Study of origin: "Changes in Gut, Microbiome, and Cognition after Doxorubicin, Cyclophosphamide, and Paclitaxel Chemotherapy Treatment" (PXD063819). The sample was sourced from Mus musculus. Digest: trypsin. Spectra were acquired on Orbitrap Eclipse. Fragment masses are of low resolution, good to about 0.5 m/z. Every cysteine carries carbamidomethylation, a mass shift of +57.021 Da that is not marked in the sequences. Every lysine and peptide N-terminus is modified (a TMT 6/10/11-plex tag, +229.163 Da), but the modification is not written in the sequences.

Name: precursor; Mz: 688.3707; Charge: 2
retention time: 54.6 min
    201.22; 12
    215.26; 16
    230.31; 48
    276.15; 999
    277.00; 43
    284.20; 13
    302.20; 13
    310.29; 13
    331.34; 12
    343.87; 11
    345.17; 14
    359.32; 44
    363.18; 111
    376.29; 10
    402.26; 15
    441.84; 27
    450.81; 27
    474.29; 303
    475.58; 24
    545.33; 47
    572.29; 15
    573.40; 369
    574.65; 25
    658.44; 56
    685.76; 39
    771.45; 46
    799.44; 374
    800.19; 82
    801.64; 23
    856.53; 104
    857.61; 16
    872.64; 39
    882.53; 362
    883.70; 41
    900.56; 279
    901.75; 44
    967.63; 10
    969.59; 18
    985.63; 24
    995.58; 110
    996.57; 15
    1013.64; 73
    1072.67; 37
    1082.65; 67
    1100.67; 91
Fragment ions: {"276.15": "y2", "363.18": "y3", "359.32": "b1", "474.29": "b2", "573.40": "b3", "799.44": "b5", "900.56": "b6", "1013.64": "b7", "1100.67": "b8", "882.53": "b6-H2O", "995.58": "b7-H2O", "1082.65": "b8-H2O", "545.33": "a3", "658.44": "a4", "771.45": "a5", "872.64": "a6", "985.63": "a7", "1072.67": "a8", "883.70": "b6-H2O 13C", "901.75": "b6 13C", "996.57": "b7-H2O 13C"}
Assignment: EDVLLTLSPC
Reliability: high, 99%
Calculated mass: 1374.7268 Da
Error: +0.1 ppm
Explained intensity: 85%
Backbone bonds with an ion: 7 of 9
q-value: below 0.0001
Species: Mus musculus
Order not shown by the fragments: P9-C10